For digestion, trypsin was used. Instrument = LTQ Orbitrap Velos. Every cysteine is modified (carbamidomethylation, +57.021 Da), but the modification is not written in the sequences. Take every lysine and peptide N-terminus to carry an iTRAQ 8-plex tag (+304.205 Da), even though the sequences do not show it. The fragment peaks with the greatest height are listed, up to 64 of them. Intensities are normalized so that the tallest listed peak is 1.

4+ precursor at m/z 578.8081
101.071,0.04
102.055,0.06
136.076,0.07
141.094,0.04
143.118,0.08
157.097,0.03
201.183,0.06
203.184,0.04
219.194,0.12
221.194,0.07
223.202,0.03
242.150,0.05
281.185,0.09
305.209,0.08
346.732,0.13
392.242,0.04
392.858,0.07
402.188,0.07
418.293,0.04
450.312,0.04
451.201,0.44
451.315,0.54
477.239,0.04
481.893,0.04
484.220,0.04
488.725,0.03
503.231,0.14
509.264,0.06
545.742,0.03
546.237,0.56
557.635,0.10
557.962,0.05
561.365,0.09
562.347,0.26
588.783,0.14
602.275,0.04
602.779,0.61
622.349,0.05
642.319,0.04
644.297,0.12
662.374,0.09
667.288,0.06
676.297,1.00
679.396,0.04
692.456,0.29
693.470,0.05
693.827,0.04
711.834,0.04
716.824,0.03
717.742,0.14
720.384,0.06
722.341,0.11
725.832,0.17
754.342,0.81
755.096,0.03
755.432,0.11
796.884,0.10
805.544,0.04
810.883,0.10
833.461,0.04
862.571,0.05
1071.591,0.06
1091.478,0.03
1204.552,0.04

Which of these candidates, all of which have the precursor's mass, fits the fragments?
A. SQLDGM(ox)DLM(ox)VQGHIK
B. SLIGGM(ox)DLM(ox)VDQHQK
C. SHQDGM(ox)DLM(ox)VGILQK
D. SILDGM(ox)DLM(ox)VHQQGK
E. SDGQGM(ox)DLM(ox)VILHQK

The answer is C, SHQDGM(ox)DLM(ox)VGILQK. The matched b and y ions number 2 for A, 2 for B, 15 for C, 2 for D and 2 for E.

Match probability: 0.99
Fragment matches: 676.297 [b9++], 754.342 [b11++], 602.779 [b8++], 546.237 [b7++], 451.315 [y1+], 692.456 [y3+], 562.347 [y2-NH3+], 725.832 [b10++], 346.732 [y3++], 810.883 [b12++], 561.365 [y2-H2O+], 305.209 [intact tag], 667.288 [b9-H2O++], 862.571 [y5+], 242.150 [int. LQ], 1204.552 [b8+], 805.544 [y4+], 101.071 [Q immonium], 392.242 [b1+], 1091.478 [b7+], 488.725 [b6++], 716.824 [b10-H2O++], 157.097 [int. VG]